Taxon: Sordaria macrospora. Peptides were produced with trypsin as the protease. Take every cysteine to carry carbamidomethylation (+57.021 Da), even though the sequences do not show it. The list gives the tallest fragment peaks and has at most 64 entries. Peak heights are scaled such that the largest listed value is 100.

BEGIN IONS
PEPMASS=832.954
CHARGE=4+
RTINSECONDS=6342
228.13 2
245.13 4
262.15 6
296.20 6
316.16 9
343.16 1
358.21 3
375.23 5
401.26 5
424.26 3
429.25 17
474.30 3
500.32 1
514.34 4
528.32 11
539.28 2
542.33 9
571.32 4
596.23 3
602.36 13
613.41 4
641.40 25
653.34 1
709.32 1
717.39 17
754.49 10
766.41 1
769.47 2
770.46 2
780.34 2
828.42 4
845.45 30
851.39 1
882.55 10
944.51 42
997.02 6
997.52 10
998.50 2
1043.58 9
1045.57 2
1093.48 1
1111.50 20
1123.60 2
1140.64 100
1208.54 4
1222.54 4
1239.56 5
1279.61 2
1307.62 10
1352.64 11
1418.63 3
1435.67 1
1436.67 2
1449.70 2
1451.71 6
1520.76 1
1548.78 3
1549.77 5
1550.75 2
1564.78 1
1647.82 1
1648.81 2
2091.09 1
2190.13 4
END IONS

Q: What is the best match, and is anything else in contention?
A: LPFALVIQPYAALHDLDDPVPVVQDQVISR
Estimated probability: 99%

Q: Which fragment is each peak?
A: 245.13 = int. PF, 262.15 = y2, 296.20 = int. VPV, 316.16 = int. PFA, 343.16 = int. VQD, 358.21 = b3, 375.23 = y3, 401.26 = a4, 424.26 = int. PVVQ, 429.25 = b4, 474.30 = y4, 514.34 = a5, 528.32 = int. PFALV, 539.28 = int. PVVQD, 542.33 = b5, 602.36 = y5, 613.41 = a6, 641.40 = b6, 653.34 = int. PYAALH, 717.39 = y6, 754.49 = b7, 828.42 = y7-NH3, 845.45 = y7, 882.55 = b8, 944.51 = y8, 997.02 = b18 2+, 1043.58 = y9, 1140.64 = y10, 1549.77 = y14-NH3

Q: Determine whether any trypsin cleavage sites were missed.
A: The peptide contains none.